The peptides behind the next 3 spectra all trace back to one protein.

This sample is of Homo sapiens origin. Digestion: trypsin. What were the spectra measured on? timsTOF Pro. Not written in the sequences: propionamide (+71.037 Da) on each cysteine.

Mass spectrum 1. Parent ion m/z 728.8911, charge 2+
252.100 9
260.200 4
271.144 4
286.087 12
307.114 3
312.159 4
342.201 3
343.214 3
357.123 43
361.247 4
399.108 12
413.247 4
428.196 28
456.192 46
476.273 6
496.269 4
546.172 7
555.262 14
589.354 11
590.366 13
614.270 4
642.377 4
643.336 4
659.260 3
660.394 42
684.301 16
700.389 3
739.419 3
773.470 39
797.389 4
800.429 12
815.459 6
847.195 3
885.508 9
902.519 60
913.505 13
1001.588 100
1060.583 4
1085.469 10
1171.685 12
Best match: [Gln->pyro-Glu]-QCAVVELALDTIK
Probability: 99%
Matched peaks: 260.200 is y2+, 361.247 is y3+, 476.273 is y4+, 589.354 is y5+, 660.394 is y6+, 773.470 is y7+, 902.519 is y8+, 1001.588 is y9+, 1171.685 is y11+, 286.087 is b2+, 357.123 is b3+, 456.192 is b4+, 555.262 is b5+, 684.301 is b6+, 797.389 is b7+, 642.377 is y6-H2O+, 885.508 is y8-NH3+, 428.196 is a4+, 342.201 is internal VEL

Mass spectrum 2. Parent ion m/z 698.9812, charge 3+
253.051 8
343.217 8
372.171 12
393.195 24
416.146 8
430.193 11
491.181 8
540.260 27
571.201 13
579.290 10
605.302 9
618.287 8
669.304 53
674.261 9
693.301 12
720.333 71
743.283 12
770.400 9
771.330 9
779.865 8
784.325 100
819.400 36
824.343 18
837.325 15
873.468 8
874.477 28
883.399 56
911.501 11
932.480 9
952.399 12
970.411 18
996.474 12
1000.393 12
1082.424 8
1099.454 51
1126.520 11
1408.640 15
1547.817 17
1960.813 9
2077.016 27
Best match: VYYDETAQEIVDEFAM[Oxidation]R
Probability: 99%
Matched peaks: 393.195 is y3+, 540.260 is y4+, 669.304 is y5+, 784.325 is y6+, 883.399 is y7+, 996.474 is y8+, 771.330 is b6+, 970.411 is b8+, 1099.454 is b9+, 605.302 is y5-CH4SO+, 720.333 is y6-CH4SO+, 819.400 is y7-CH4SO+, 932.480 is y8-CH4SO+, 618.287 is y10-H2O++, 824.343 is b7-H2O+, 952.399 is b8-H2O+, 1082.424 is b9-NH3+, 1408.640 is b12-H2O+, 693.301 is p-NH3+++, 430.193 is internal ETAQ, 571.201 is internal YYDE

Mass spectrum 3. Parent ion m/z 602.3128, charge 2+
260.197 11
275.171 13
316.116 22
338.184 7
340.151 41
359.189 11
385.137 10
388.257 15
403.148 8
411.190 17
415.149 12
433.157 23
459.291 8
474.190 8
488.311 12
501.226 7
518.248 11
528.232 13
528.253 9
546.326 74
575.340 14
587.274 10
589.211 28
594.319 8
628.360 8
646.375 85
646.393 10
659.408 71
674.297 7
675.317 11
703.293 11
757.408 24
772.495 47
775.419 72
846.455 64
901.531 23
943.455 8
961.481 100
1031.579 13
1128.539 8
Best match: ELDAEASDILK
Probability: 99%
Matched peaks: 260.197 is y2+, 488.311 is y4+, 575.340 is y5+, 646.375 is y6+, 775.419 is y7+, 846.455 is y8+, 961.481 is y9+, 628.360 is y6-H2O+, 757.408 is y7-H2O+, 340.151 is b3-H2O+, 411.190 is b4-H2O+, 316.116 is internal DAE, 403.148 is internal EASD

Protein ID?
Protein unc-13 homolog A (UNC13A, Q9UPW8).